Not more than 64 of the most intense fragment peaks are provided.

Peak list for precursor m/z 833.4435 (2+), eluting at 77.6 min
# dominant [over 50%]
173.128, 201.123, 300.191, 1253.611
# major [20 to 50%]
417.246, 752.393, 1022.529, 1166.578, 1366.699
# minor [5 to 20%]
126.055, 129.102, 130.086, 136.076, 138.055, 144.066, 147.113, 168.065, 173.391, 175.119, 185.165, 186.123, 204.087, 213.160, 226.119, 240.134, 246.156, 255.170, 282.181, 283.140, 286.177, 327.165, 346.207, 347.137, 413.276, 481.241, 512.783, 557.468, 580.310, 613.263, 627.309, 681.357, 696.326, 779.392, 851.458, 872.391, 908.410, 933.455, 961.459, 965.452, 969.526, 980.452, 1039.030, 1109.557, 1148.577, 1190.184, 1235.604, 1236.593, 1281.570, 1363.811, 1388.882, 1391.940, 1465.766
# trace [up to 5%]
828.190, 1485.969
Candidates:
* TVVISGSGNVATYAAQK (0.99)
Chemical formula: C72H120N20O25; Precursor error: -0.5 ppm; Cleavages seen: 13 of 16; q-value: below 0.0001; Order taken from the database: T1-V2, G8-N9, A15-Q16
Fragment assignments:
129.102 y1-H2O
130.086 y1-NH3
136.076 immonium Y
147.113 y1
173.128 a2
185.165 internal-VI-CO
201.123 b2
213.160 internal-VI
282.181 b3-H2O
300.191 b3
346.207 y3
413.276 b4
417.246 y4
580.310 y5
627.309 y13++
681.357 y6
752.393 y7
851.458 y8
1022.529 y10
1109.557 y11
1148.577 y12-H2O
1166.578 y12
1235.604 y13-H2O
1236.593 y13-NH3
1253.611 y13
1366.699 y14
1465.766 y15

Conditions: Sample details: organism: human gut microbiota; material: fecal microbes (stool). Digestion: trypsin. The measurements used Orbitrap Fusion as the mass spectrometer and HCD for fragmentation.